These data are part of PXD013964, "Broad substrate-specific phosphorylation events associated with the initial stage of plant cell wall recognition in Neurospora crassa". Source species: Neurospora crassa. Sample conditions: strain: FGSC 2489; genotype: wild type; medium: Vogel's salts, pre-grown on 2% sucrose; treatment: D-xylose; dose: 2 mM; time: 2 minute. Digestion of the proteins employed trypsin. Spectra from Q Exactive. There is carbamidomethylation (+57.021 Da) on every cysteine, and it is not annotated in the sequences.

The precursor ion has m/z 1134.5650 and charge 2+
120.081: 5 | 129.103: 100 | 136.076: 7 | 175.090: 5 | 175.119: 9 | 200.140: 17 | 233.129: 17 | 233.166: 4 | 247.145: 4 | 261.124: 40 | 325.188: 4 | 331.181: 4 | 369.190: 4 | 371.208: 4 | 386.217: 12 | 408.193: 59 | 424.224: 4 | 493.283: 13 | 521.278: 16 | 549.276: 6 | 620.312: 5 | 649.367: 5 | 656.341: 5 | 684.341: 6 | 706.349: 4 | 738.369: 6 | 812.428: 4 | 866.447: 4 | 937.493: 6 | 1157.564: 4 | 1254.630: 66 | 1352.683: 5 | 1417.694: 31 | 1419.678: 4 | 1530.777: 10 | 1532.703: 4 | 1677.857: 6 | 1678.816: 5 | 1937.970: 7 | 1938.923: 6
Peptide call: MAKPYFIYPGYAFVAYPNR [99%]
Intensity explained: 55%; Backbone bonds with an ion: 12 of 18; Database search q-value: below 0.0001
Matched peaks: 175.12 -> y1 +R; 386.22 -> y3 +PN; 549.28 -> y4 +Y; 620.31 -> y5 +A; 866.45 -> y7 +FV; 937.49 -> y8 +A; 1157.56 -> y10 +GY; 1254.63 -> y11 +P; 1417.69 -> y12 +Y; 1530.78 -> y13 +I; 1677.86 -> y14 +F; 1937.97 -> y16 +PY; 331.18 -> b3 +MAK; 738.37 -> b6 +PYF; 369.19 -> y3-NH3; 1532.70 -> b13-NH3; 175.09 -> a2; 408.19 -> internal-PYF; 424.22 -> internal-YFI; 521.28 -> internal-PYFI; 684.34 -> internal-PYFIY; 120.08 -> F immonium; 136.08 -> Y immonium